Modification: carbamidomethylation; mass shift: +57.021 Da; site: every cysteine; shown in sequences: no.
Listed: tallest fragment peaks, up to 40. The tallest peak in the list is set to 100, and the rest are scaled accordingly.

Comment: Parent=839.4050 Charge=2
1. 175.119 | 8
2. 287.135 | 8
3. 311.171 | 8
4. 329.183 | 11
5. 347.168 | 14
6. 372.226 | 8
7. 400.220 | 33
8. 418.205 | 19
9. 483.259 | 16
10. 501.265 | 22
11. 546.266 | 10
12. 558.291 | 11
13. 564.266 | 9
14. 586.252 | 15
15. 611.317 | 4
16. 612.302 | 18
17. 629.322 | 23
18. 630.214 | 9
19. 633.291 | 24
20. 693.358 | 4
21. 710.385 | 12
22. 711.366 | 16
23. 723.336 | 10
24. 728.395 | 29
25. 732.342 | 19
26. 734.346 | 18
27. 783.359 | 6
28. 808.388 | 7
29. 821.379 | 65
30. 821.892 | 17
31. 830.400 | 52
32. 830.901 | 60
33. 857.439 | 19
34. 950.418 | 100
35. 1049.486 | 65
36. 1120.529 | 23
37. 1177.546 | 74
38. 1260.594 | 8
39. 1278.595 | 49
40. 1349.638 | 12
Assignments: 175.119 [y1], 347.168 [y3], 418.205 [y4], 546.266 [y5], 633.291 [y6], 734.346 [y7], 821.379 [y8], 950.418 [y9], 1049.486 [y10], 1120.529 [y11], 1177.546 [y12], 1278.595 [y13], 1349.638 [y14], 732.342 [y15^2+], 329.183 [b3], 400.220 [b4], 501.265 [b5], 558.291 [b6], 629.322 [b7], 728.395 [b8], 857.439 [b9], 723.336 [y15-H2O^2+], 311.171 [b3-H2O], 483.259 [b5-H2O], 611.317 [b7-H2O], 612.302 [b7-NH3], 710.385 [b8-H2O], 711.366 [b8-NH3], 372.226 [a4], 830.400 [parent-H2O^2+], 830.901 [parent-NH3^2+], 287.135 [int TNA]
Candidates:
#1 LTNATGAVESTSQAGDR, firm
Modifications: none
Theoretical neutral mass: 1676.7966 Da
Mass error: -0.7 ppm
Bond coverage: 14 of 16
Protein: Protein kinase C and casein kinase substrate in neurons protein 1 (PACSIN1, Q9BY11)
Protein's organism: Homo sapiens
Neutral mass: 1676.795 Da
Residues whose order the peaks leave open: L1-T2, G15-D16

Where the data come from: The biological source of the sample is Homo sapiens. Fragmentation was done with HCD.